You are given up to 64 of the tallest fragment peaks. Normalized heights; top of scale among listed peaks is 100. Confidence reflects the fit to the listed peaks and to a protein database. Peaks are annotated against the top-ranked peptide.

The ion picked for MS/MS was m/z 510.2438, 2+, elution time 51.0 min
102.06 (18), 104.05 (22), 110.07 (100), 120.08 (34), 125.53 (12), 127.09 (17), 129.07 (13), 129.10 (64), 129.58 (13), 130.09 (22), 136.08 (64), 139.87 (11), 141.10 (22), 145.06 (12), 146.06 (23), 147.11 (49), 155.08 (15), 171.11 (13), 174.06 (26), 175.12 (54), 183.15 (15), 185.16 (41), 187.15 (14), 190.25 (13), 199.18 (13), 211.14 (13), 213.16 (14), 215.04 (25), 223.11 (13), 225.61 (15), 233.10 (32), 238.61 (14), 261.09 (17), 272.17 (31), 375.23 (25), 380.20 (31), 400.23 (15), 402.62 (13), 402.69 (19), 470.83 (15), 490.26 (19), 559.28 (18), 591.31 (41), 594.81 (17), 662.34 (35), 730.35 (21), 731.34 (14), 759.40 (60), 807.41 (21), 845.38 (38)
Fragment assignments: 175.12 y1 +R; 375.23 y3 +LS; 490.26 y4 +D; 591.31 y5 +T; 662.34 y6 +A; 759.40 y7 +P; 380.20 y7^2; 261.09 b2 +ME; 845.38 b8; 233.10 a2; 102.06 immonium E; 104.05 immonium M
Best hit: MEPATDLSR
How sure: 99%
Mods: none
Chemical formula: C41H70N12O16S
Theoretical neutral mass: 1018.4753 Da
Error: -2.3 ppm
Explained intensity: 31%
Bond coverage: 6 of 8
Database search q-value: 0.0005
Observed mass: 1018.473 Da

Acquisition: The sample comes from Sus scrofa domesticus. The proteins were cleaved with trypsin. Fragmentation by HCD; spectra measured on Q Exactive HF.